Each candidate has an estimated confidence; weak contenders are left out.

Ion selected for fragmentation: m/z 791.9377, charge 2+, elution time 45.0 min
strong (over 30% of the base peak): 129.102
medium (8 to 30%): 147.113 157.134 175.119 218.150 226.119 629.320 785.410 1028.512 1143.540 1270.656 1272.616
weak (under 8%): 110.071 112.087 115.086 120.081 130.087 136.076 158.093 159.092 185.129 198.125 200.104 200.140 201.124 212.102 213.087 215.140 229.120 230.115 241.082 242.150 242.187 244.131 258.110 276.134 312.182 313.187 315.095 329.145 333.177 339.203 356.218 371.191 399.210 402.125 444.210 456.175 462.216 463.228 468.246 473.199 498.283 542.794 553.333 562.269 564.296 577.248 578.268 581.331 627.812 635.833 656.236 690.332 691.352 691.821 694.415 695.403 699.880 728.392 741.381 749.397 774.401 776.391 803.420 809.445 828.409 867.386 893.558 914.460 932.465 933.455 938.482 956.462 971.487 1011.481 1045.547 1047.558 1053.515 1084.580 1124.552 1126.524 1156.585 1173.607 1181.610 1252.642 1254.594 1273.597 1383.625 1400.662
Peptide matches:
1. ALKPQLELIDEDAK, 99%
PTMs: none | Chemical formula: C70H119N17O24 | Mass error: -0.3 ppm | Cleavages seen: 12 of 13 | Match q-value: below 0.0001 | Species: Oryctolagus cuniculus | Stretches of unproven order: A1-L2
Interpreted peaks:
129.102 y1-H2O
130.087 y1-NH3
147.113 y1
157.134 a2
185.129 b2
200.140 y2-H2O
201.124 y2-NH3
218.150 y2
333.177 y3
339.203 int. PQL
356.218 int. LEL
371.191 int. QLE
444.210 y4-H2O
462.216 y4
468.246 int. PQLE
577.248 y5
581.331 int. PQLEL
635.833 y11++
690.332 y6
694.415 int. PQLELI
699.880 y12++
785.410 y7-H2O
803.420 y7
932.465 y8
1028.512 y9-NH3
1045.547 y9
1156.585 y10-NH3
1173.607 y10
1252.642 y11-H2O
1270.656 y11

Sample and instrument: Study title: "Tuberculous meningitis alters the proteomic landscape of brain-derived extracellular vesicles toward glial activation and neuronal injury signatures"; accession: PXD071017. Derived from Oryctolagus cuniculus. Conditions of this sample: material: brain-derived extracellular vesicles. The protein sample was treated with trypsin for digestion. The instrument was Orbitrap Exploris 240.